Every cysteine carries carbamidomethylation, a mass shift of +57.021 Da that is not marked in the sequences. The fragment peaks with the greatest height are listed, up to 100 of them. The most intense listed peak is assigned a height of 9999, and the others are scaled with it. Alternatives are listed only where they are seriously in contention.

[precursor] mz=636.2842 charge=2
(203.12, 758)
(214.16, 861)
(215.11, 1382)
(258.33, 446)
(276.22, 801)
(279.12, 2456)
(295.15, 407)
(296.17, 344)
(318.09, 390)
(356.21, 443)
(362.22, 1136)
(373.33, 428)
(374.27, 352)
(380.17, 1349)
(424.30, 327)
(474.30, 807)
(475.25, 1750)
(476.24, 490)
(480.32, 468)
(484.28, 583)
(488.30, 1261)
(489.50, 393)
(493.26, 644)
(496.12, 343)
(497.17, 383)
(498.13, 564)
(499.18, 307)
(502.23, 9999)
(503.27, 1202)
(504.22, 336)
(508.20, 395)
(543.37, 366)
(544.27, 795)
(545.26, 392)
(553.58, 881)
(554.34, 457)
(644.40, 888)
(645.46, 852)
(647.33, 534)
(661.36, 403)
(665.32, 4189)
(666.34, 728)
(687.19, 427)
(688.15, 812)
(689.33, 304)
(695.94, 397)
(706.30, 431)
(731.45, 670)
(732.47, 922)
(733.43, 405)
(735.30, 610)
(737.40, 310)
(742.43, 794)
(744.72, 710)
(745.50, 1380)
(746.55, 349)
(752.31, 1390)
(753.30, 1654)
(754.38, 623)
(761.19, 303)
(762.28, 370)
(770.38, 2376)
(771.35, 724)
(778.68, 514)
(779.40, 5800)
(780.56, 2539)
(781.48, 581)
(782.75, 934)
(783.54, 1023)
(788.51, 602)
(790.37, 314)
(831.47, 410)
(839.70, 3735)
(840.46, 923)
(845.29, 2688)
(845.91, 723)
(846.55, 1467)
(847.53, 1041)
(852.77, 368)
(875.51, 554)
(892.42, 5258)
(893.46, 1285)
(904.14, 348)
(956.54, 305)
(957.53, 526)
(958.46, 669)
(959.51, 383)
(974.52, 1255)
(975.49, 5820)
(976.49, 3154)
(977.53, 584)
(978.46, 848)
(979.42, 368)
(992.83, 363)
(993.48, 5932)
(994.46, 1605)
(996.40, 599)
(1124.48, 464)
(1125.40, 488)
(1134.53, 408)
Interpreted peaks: 276.22 [y2]; 279.12 [b2]; 362.22 [b3-H2O]; 380.17 [b3]; 475.25 [b4-H2O]; 484.28 [y4-H2O]; 488.30 [y8-H2O^2]; 493.26 [b4]; 502.23 [y4]; 503.27 [y4 isotope]; 647.33 [y5-H2O]; 665.32 [y5]; 666.34 [y5 isotope]; 752.31 [b6-H2O]; 753.30 [b6-NH3]; 754.38 [b6-NH3 isotope]; 770.38 [b6]; 771.35 [b6 isotope]; 779.40 [y6]; 780.56 [y6 isotope]; 875.51 [y7-NH3]; 892.42 [y7]; 893.46 [y7 isotope]; 978.46 [b8-H2O]; 993.48 [y8]; 994.46 [y8 isotope]; 996.40 [b8]; 1124.48 [y9]; 1125.40 [b9]
Proposed peptides:
- M(+15.99)MTLNYPEEK: good
- MM(+15.99)TLNYPEEK: speculative
Modified residues: oxidation on M1
Elemental formula: C54H86N12O19S2
Calculated monoisotopic mass: 1270.5574 Da
Error: -2.8 ppm
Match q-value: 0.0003

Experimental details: The enzyme used for digestion was trypsin. Fragmentation type: CID. Fragment m/z values are accurate only to about 0.5.